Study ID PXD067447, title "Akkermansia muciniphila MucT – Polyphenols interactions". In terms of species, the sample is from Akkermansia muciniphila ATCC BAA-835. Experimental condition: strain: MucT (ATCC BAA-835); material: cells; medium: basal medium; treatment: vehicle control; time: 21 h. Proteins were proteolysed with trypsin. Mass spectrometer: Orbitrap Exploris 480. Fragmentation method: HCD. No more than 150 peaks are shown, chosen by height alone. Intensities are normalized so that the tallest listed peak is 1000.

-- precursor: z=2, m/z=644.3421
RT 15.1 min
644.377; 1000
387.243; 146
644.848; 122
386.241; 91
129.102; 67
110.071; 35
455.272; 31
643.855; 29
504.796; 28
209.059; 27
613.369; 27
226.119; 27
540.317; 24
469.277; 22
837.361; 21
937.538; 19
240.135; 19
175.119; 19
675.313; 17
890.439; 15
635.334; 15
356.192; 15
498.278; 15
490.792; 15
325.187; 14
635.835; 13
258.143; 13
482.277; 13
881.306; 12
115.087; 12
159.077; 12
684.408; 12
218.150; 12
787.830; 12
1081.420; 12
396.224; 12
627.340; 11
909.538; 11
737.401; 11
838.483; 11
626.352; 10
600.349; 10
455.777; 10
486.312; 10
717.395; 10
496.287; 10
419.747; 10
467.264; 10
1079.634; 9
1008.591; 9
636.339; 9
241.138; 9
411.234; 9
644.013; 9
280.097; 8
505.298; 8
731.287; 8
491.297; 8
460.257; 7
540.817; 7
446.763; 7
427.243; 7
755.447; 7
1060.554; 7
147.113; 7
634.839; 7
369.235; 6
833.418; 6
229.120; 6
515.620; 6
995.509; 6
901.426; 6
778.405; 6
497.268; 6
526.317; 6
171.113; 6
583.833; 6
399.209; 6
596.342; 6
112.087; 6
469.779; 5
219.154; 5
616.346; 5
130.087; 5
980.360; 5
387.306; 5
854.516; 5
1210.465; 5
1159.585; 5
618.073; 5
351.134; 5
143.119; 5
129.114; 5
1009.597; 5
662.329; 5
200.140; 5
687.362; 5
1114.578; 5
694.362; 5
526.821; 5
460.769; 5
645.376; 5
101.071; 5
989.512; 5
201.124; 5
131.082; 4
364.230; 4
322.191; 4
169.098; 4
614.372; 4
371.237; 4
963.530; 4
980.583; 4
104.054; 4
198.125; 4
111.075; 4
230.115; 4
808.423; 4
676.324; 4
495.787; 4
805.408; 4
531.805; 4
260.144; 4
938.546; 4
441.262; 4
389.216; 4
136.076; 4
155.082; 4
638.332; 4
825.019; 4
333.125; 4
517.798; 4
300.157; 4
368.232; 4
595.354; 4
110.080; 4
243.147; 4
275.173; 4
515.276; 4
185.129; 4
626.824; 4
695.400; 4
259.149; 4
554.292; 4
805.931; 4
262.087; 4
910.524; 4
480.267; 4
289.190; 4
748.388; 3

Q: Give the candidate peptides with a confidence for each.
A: KNKELPQVAASC (0.99)

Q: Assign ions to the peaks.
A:
y2 209.059
y3 280.097
y4 351.134
y7 675.313
y11 1159.585
b2 243.147
b3 371.237
b5 613.369
b7 838.483
b7²⁺ 419.747
b8 937.538
b8²⁺ 469.277
b9 1008.591
b9²⁺ 504.796
b10 1079.634
b10²⁺ 540.317
b11²⁺ 583.833
y3-H2O 262.087
y4-H2O 333.125
b2-NH3 226.119
b4-H2O 482.277
b5-H2O 595.354
b5-NH3 596.342
b7-NH3²⁺ 411.234
b8-NH3²⁺ 460.769
b9-H2O²⁺ 495.787
b9-NH3²⁺ 496.287
b10-NH3²⁺ 531.805
precursor-H2O²⁺ 635.334
internal AAS 230.115
internal PQV 325.187
internal PQVA 396.224
internal PQVAA 467.264
internal PQVAAS 554.292
Q immonium 101.071
b8²⁺ isotope 469.779
b9²⁺ isotope 505.298
b10²⁺ isotope 540.817
b5 isotope 614.372
precursor-H2O²⁺ isotope 635.835
precursor-H2O²⁺ 2nd isotope 636.339
b8 isotope 938.546
b9 isotope 1009.597

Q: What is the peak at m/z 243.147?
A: The peak at m/z 243.147 is assigned to b2, which represents the first 2 residues (KN), charge 1+.